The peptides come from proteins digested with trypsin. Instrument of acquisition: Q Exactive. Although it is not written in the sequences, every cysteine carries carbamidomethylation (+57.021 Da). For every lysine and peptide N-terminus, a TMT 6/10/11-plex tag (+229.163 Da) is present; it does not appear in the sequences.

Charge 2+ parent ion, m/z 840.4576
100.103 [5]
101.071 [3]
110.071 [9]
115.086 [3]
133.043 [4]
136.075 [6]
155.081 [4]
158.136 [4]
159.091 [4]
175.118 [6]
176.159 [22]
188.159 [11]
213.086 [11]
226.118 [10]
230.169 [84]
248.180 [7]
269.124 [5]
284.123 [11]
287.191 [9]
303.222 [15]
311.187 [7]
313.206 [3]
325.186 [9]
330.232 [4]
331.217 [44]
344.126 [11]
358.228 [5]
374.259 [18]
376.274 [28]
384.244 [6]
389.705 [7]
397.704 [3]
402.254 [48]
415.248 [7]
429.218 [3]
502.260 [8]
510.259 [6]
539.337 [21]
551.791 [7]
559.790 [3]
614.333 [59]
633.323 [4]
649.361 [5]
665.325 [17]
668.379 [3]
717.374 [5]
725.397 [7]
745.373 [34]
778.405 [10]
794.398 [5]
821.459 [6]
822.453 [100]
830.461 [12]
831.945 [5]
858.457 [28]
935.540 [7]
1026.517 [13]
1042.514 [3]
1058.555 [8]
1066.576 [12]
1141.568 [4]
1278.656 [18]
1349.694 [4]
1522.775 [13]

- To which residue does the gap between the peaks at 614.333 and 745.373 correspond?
  Subtraction gives 131.040, which matches the residue mass of methionine (M) (131.040).

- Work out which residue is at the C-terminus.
  Lysine (K).

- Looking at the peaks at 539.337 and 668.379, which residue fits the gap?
  A residue mass of 129.043, that of glutamate (E), matches the observed gap of 129.042.

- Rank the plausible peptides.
  * TAPDMIPGEYK	almost certain, 99%

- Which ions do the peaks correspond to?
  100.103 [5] n/a
101.071 [3] n/a
110.071 [9] n/a
115.086 [3] n/a
133.043 [4] n/a
136.075 [6] imm(Y)
155.081 [4] int PG
158.136 [4] n/a
159.091 [4] n/a
175.118 [6] n/a
176.159 [22] n/a
188.159 [11] n/a
213.086 [11] int PD
226.118 [10] n/a
230.169 [84] cleaved tag
248.180 [7] n/a
269.124 [5] n/a
284.123 [11] int APD
287.191 [9] n/a
303.222 [15] a(1)
311.187 [7] n/a
313.206 [3] n/a
325.186 [9] n/a
330.232 [4] n/a
331.217 [44] b(1)
344.126 [11] int PDM
358.228 [5] n/a
374.259 [18] a(2)
376.274 [28] y(1)
384.244 [6] b(2)-H2O
389.705 [7] n/a
397.704 [3] n/a
402.254 [48] b(2)
415.248 [7] n/a
429.218 [3] n/a
502.260 [8] n/a
510.259 [6] n/a
539.337 [21] y(2)
551.791 [7] n/a
559.790 [3] n/a
614.333 [59] b(4)
633.323 [4] n/a
649.361 [5] n/a
665.325 [17] n/a
668.379 [3] y(3)
717.374 [5] a(5)
725.397 [7] y(4)
745.373 [34] b(5)
778.405 [10] n/a
794.398 [5] n/a
821.459 [6] n/a
822.453 [100] y(5)
830.461 [12] a(6)
831.945 [5] p-NH3++
858.457 [28] b(6)
935.540 [7] y(6)
1026.517 [13] n/a
1042.514 [3] n/a
1058.555 [8] n/a
1066.576 [12] y(7)
1141.568 [4] b(9)
1278.656 [18] y(9)
1349.694 [4] y(10)
1522.775 [13] n/a

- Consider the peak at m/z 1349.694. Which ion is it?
  You are looking at y(10) at m/z 1349.694, which corresponds to the last 10 residues (APDMIPGEYK), charge 1+.

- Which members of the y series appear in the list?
  y1, y2, y3, y4, y5, y6, y7, y9 and y10.

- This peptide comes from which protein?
  Fibrinogen A-alpha chain (O97640), residues 58 to 68 (shared; other genes: 1).

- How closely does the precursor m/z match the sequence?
  Since the calculated m/z is 840.4576, the error works out to 0.0 ppm.